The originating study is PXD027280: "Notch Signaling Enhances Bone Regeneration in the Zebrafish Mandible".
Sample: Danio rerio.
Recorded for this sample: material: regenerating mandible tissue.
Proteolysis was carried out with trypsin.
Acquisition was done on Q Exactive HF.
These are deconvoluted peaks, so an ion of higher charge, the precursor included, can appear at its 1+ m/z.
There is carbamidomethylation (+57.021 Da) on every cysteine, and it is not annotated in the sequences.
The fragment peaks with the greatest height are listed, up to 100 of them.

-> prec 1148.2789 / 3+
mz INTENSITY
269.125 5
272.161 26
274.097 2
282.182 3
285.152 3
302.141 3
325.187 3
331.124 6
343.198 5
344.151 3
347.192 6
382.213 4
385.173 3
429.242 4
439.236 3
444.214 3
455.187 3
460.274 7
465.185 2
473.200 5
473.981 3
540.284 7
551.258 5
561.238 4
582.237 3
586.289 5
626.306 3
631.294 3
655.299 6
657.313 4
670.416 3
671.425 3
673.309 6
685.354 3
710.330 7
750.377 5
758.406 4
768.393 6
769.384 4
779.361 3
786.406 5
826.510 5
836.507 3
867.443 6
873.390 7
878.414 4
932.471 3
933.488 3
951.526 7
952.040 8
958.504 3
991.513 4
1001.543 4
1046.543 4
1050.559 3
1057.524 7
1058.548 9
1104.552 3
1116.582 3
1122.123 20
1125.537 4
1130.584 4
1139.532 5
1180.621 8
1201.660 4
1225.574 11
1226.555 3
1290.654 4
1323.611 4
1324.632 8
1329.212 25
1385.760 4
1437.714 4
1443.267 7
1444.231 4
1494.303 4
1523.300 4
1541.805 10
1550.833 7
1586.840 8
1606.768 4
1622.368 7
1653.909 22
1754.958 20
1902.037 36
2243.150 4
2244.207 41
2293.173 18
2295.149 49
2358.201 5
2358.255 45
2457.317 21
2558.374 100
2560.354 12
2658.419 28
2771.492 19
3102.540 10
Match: SIAAGGTDIVTVDGANVFTGGLN(-17.03)NYLLRPIIAEK
Estimated confidence: 25%
Runners-up: SIAAGGTDIVTVDGANVFTGGLNN(-17.03)YLLRPIIAEK (10%)
The site of the modification is ambiguous.
Observed mass: 3441.815 Da
Fragment annotation for the leading candidate: 272.16: b3, 325.19: b4-H2O, 331.12: GGTD internal, 343.20: b4, 347.19: y3, 382.21: b5-H2O, 439.24: b6-H2O, 460.27: y4, 540.28: b7-H2O, 655.30: b8-H2O, 670.42: y6, 673.31: b8, 758.41: a9, 768.39: b9-H2O, 786.41: b9, 826.51: y7, 867.44: b10-H2O, 951.53: y17²⁺, 1122.12: y21²⁺, 1329.21: y25²⁺, 1385.76: y26²⁺, 1443.27: y27²⁺, 1541.81: b17, 1550.83: y30²⁺, 1653.91: y15, 1754.96: y16, 1902.04: y17, 2358.26: y22, 2457.32: y23, 2558.37: y24